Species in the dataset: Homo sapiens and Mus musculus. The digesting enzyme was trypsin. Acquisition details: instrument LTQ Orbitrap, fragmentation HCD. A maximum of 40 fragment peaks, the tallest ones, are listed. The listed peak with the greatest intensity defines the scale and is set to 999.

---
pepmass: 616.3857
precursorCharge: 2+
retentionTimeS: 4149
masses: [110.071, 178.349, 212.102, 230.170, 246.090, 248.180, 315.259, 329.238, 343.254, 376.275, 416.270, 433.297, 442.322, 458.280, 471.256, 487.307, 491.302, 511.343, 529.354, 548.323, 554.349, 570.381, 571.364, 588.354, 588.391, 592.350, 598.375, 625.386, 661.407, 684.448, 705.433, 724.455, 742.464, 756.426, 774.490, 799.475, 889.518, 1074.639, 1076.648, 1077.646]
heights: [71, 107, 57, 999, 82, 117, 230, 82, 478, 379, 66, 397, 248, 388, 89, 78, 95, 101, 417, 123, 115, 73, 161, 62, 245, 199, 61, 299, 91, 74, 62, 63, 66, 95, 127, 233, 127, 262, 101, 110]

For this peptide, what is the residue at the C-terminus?
It is lysine (K).

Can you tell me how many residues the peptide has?
A total of 7 residues.

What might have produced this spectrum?
(tmt)-IDLIDGK(tmt)
ID confidence: near certain, 99%
Alternatives: none close

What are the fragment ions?
230.170 → whole tag
343.254 → b1
433.297 → y2
458.280 → b2
376.275 → y1
799.475 → b5
315.259 → a1
571.364 → b3
774.490 → y5
889.518 → y6
548.323 → y3
661.407 → y4
684.448 → b4
416.270 → y2-NH3

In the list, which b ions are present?
b1, b2, b3, b4 and b5.

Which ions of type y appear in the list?
y1, y2, y3, y4, y5 and y6.

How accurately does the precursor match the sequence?
The m/z should be 616.3867 in theory, so the error is -1.7 ppm.